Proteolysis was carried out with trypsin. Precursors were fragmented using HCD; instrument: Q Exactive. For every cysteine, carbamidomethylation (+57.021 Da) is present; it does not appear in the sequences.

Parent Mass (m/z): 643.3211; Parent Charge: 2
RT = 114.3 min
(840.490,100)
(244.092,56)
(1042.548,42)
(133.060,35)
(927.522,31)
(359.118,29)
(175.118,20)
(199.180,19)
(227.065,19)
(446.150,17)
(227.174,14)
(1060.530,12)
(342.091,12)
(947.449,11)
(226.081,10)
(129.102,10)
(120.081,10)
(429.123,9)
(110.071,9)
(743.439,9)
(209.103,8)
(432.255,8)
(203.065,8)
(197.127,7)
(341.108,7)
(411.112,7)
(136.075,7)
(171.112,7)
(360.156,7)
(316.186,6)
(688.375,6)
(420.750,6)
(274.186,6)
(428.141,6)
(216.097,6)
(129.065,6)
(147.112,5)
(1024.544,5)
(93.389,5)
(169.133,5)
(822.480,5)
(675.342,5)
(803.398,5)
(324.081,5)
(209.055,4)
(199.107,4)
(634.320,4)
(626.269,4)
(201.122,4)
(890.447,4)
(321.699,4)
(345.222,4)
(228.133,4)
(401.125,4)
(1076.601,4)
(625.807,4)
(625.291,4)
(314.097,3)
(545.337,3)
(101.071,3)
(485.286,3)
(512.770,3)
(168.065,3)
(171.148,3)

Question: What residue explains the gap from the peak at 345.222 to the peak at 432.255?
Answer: The spacing of 87.033 matches serine (S), whose residue mass is 87.032.

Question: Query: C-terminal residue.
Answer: Arginine, written R.

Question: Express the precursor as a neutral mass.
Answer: 1284.628 Da = 2 × (m/z − 1.00728).

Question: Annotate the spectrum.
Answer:
175.118,y1 +R
274.186,y2 +V
345.222,y3 +A
432.255,y4 +S
545.337,y5 +L
321.699,y6++ +P
743.439,y7 +T
840.490,y8 +P
420.750,y8++
927.522,y9 +S
1042.548,y10 +D
244.092,b2 +DQ
359.118,b3 +D
446.150,b4 +S
822.480,y8-H2O
1024.544,y10-H2O
512.770,y10-H2O++
226.081,b2-H2O
227.065,b2-NH3
341.108,b3-H2O
342.091,b3-NH3
428.141,b4-H2O
429.123,b4-NH3
216.097,a2
634.320,precursor-H2O++
171.112,AV internal
199.107,PT internal
201.122,LS internal
203.065,DS internal
101.071,imm(Q)

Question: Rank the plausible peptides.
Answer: DQDSPTPLSAVR (very strong, 99%)